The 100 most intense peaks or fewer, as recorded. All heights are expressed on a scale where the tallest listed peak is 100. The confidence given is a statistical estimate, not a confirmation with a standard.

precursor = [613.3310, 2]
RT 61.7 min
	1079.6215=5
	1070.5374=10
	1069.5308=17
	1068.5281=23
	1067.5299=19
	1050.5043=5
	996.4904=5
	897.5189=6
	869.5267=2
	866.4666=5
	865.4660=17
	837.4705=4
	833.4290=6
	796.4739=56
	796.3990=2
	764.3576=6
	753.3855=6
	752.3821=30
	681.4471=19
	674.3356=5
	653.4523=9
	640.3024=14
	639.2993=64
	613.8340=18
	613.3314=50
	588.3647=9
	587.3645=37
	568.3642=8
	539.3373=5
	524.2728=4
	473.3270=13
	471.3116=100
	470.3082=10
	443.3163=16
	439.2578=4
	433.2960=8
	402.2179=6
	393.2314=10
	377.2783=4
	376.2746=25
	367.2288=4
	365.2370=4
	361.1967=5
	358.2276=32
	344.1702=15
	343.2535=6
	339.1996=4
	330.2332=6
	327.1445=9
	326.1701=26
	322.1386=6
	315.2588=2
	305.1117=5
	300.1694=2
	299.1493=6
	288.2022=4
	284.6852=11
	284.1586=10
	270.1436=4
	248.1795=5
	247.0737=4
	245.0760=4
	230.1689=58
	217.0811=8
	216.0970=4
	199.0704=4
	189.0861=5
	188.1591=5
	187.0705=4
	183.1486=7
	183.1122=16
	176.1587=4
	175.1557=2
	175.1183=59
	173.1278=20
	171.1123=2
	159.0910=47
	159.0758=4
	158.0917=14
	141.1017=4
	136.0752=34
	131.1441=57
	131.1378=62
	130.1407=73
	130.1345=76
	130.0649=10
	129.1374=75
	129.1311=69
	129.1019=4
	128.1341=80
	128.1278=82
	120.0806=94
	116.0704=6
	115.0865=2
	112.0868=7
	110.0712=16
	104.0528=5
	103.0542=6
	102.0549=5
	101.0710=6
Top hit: (+229.16)-YMDLLWR
Confidence in the match: near certain
Mass error: -4.4 ppm
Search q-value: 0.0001
Protein: Nuclear pore complex protein Nup155 (NUP155, O75694)
Protein positions: 1077-1083
Protein's organism: Homo sapiens
Stretches of unproven order: none
Interpreted peaks:
  104.0528 immonium M
  112.0868 immonium R-NH3
  128.1278 reporter ion
  128.1341 reporter ion
  129.1311 reporter ion
  129.1374 reporter ion
  130.1345 reporter ion
  130.1407 reporter ion
  131.1378 reporter ion
  131.1441 reporter ion
  136.0752 immonium Y
  158.0917 y1-NH3
  159.0910 immonium W
  175.1183 y1
  230.1689 tag ion
  344.1702 y2-NH3
  361.1967 y2
  365.2370 a1
  393.2314 b1
  524.2728 b2
  587.3645 y4
  588.3647 y4 iso1
  613.3314 parent^2+
  613.8340 parent^2+ iso1
  639.2993 b3
  640.3024 b3 iso1
  752.3821 b4
  753.3855 b4 iso1
  833.4290 y6
  837.4705 a5
  865.4660 b5
  866.4666 b5 iso1

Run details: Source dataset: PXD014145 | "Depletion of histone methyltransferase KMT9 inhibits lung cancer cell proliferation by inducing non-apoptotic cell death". The sample under study is from Homo sapiens. Conditions of this sample: strain: A549; material: cells; time: 3 days after transfection; medium: DMEM with 10% fetal calf serum; mixed conditions: siControl and siKMT9alpha knock-down, 4 replicates each. The digestion used trypsin. MS instrument: Q Exactive | fragmentation: HCD.